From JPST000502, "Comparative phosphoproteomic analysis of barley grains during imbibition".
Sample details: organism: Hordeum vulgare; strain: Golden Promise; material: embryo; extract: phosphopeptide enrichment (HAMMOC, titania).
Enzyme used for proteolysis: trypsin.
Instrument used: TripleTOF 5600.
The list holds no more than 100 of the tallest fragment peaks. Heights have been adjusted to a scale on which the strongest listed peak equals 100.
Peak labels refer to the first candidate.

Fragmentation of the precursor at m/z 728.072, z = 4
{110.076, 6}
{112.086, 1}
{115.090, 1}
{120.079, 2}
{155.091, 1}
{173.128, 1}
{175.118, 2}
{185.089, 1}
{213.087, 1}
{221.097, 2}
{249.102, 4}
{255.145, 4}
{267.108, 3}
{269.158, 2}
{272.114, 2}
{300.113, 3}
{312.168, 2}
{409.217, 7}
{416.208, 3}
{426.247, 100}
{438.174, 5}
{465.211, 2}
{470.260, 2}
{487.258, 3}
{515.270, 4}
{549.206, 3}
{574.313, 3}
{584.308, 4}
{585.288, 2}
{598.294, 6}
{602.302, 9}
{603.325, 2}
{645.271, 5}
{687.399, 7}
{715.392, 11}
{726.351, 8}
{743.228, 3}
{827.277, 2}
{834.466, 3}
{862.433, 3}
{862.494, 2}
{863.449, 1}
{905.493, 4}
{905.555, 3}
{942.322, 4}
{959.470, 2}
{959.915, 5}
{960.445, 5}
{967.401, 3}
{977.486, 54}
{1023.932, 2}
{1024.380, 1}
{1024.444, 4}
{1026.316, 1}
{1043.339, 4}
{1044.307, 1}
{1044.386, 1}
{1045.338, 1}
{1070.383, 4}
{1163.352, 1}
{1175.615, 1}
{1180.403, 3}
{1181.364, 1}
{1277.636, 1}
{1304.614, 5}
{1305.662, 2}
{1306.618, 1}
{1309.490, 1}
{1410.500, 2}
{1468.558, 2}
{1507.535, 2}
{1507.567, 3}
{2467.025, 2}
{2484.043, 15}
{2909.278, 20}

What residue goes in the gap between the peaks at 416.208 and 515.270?
The distance between the peaks is 99.062, which fits the residue mass of valine (V), 99.068.

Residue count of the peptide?
Its length is 25 residues.

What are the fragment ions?
175.118 -> y1 +R | 426.247 -> y4 +PGP | 598.294 -> y6 +GD | 726.351 -> y7 +Q | 1468.558 -> y13 | 416.208 -> b3 +RC[Carbamidomethyl]V | 515.270 -> b4 +V | 602.302 -> b5 +S | 715.392 -> b6 +I | 977.486 -> b8 +FD | 1304.614 -> b11 +PTE | 959.915 -> b16++ | 1023.932 -> b17++ +Q | 2484.043 -> b21 | 255.145 -> y2-NH3 | 312.168 -> y3-NH3 | 409.217 -> y4-NH3 | 300.113 -> b2-NH3 | 584.308 -> b5-H2O | 585.288 -> b5-NH3 | 959.470 -> b8-H2O | 960.445 -> b8-NH3 | 2467.025 -> b21-NH3 | 574.313 -> a5 | 687.399 -> a6 | 2909.278 -> prec | 213.087 -> internal DP | 267.108 -> internal EH | 438.174 -> internal HQGD | 465.211 -> internal PTEH | 112.086 -> Imm-R-NH3 | 120.079 -> Imm-F

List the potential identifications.
RC[Carbamidomethyl]VVSIFDPTEHSC[Carbamidomethyl]DDQHQGDPGPR, confident, 99%

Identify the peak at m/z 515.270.
The peak at m/z 515.270 is b4: the first 4 residues (RCVV), charge 1+.

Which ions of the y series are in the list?
y1, y4, y6, y7 and y13.

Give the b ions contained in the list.
b3, b4, b5, b6, b8, b11, b16, b17 and b21.